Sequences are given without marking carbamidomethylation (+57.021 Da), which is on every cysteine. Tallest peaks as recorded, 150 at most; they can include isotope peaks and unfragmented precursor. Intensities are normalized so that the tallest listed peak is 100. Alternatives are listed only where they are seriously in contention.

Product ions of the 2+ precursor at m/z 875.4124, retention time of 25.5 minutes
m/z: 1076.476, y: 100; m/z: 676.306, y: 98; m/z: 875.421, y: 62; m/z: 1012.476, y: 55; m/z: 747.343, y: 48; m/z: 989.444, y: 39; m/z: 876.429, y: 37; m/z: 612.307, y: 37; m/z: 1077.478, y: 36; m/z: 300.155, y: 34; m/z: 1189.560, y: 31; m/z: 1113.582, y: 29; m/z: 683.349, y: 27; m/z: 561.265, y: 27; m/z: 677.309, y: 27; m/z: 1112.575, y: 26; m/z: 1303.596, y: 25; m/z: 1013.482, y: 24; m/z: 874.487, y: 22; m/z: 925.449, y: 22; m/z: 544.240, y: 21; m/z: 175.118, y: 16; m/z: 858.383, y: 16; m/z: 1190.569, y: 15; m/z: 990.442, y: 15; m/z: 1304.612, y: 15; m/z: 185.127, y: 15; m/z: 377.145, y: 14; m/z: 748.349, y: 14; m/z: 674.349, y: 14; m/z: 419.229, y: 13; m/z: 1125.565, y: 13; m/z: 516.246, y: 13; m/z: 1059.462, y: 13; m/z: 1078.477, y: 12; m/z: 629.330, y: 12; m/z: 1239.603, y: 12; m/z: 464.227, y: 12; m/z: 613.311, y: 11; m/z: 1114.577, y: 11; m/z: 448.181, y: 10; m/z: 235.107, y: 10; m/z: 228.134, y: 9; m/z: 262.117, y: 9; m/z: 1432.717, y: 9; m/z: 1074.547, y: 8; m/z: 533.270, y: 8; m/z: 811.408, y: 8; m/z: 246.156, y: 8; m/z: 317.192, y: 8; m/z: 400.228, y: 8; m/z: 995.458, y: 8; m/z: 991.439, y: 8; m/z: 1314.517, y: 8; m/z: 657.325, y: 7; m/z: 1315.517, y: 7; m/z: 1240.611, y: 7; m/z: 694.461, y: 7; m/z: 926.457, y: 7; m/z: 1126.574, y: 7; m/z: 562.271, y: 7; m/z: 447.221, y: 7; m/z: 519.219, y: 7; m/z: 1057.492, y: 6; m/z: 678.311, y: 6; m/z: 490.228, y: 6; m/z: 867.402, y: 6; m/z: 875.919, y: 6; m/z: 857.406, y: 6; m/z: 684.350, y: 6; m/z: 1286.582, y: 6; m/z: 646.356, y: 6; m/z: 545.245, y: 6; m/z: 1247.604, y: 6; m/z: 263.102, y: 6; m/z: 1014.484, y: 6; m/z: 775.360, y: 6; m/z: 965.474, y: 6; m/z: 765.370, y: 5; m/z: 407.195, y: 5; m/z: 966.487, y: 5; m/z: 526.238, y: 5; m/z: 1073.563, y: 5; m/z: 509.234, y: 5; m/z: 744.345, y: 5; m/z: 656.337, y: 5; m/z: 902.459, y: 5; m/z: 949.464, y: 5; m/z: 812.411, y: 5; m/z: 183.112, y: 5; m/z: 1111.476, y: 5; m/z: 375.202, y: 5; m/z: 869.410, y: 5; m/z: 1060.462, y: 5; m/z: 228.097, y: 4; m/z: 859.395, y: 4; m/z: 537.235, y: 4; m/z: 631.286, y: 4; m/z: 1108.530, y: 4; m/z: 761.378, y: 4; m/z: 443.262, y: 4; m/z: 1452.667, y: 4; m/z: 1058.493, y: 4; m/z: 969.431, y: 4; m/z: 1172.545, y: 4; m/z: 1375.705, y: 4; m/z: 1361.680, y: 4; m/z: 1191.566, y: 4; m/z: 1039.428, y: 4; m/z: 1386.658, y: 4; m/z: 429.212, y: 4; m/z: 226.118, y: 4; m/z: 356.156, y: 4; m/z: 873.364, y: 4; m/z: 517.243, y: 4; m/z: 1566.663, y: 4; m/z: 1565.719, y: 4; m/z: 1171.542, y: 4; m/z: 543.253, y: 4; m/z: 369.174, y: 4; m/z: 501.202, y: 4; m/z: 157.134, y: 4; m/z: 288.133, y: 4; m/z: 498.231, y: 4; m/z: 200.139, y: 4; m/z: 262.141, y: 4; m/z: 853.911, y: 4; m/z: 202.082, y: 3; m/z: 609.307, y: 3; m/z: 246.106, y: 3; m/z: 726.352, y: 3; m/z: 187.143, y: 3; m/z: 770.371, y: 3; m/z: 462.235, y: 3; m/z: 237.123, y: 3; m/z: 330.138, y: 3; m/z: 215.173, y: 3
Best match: IADFNLSNQAPDM(+15.99)AAR
Match confidence: confident
Next best: none in contention
Mods: oxidation on M13
Chemical formula: C73H116N22O26S
Precursor error: -2.8 ppm
Matched intensity: 67%
Backbone bonds with an ion: 12 of 15
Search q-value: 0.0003
Stretches of unproven order: I1-A2, N8-Q9, P11-D12
Fragment annotation: a2+ 157.134; y1+ 175.118; b2+ 185.127; NL-CO internal 200.139; SN internal 202.082; NL internal 228.134; DF-CO internal 235.107; y2+ 246.156; FN internal 262.117; DF internal 263.102; b3+ 300.155; y3+ 317.192; SNQ internal 330.138; FNL internal 375.202; DFN internal 377.145; y4-CH4SO+ 400.228; a4+ 419.229; b4-H2O+ 429.212; b4+ 447.221; ADFN internal 448.181; FNLS internal 462.235; y4+ 464.227; DFNL internal 490.228; a5+ 533.270; b5-H2O+ 543.253; b5-NH3+ 544.240; b5-NH3+ 13C 545.245; b5+ 561.265; b5+ 13C 562.271; y6-CH4SO+ 612.307; y6-CH4SO+ 13C 613.311; a6+ 646.356; b6-H2O+ 656.337; b6-NH3+ 657.325; b6+ 674.349; y6+ 676.306; y6+ 13C 677.309; y6+ 13C2 678.311; y7-CH4SO+ 683.349; y7-CH4SO+ 13C 684.350; y7+ 747.343; y7+ 13C 748.349; b7+ 761.378; y8-CH4SO+ 811.408; y8-CH4SO+ 13C 812.411; b8-H2O+ 857.406; y9-CH4SO+ 925.449; y9-CH4SO+ 13C 926.457; y9+ 989.444; y9+ 13C 990.442; y9+ 13C2 991.439; y10-CH4SO+ 1012.476; y10-CH4SO+ 13C 1013.482; y10-CH4SO+ 13C2 1014.484; b10-NH3+ 1057.492; b10-NH3+ 13C 1058.493; y10+ 1076.476; y10+ 13C 1077.478; y10+ 13C2 1078.477; y11-CH4SO+ 1125.565; y11-CH4SO+ 13C 1126.574; y11-H2O+ 1171.542; y11-H2O+ 13C 1172.545; y11+ 1189.560; y11+ 13C 1190.569; y11+ 13C2 1191.566; y12-CH4SO+ 1239.603; y12-CH4SO+ 13C 1240.611; y12+ 1303.596

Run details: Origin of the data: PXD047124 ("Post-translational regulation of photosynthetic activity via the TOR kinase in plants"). Organism(s): Nicotiana benthamiana. Experimental condition: material: leaf; treatment: biotin labelling; extract: streptavidin enrichment of biotinylated proteins. Digestion: trypsin. Note that the data were acquired on Q Exactive with HCD fragmentation.